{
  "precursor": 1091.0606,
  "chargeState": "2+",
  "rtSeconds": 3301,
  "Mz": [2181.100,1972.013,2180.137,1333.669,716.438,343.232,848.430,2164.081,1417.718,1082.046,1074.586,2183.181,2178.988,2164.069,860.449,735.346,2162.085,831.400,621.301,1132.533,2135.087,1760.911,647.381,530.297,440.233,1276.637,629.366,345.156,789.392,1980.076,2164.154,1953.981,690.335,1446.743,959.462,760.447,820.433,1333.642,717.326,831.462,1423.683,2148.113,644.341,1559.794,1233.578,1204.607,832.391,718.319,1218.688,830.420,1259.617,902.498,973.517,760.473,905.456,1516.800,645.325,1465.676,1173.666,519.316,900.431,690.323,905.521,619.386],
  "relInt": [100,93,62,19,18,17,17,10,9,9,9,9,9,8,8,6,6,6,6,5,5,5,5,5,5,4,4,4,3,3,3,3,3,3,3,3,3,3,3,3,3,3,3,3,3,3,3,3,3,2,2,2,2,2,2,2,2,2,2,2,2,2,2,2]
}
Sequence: AWSLYNIGADTSAN[+0.9840]PYIPVK, 99%
Chemical formula: C101H149N23O31
Theoretical neutral mass: 2180.0790 Da
Precursor error: +12.7 ppm
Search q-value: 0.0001
Observed mass: 2180.107 Da
Stretches of unproven order: A1-S3, L4-Y5, A9-S12, Y16-I17, P18-K20
Explained peaks:
343.232 y3
345.156 b3
440.233 b4-H2O
619.386 y5
621.301 b5
716.438 y6
717.326 b6-H2O
718.319 b6-NH3
735.346 b6
820.433 a7
830.420 b7-H2O
831.400 b7-NH3
831.462 y7
848.430 b7
902.498 y8
905.456 b8
959.462 b9-NH3
1082.046 parent-H2O++
1259.617 y12-NH3
1276.637 y12
1333.669 y13
1446.743 y14
1465.676 b14
2181.100 parent

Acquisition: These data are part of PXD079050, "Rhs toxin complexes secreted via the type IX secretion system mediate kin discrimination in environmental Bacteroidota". The material is from Chryseobacterium nematophagum. Cleavage enzyme: trypsin. Acquisition instrument: timsTOF HT.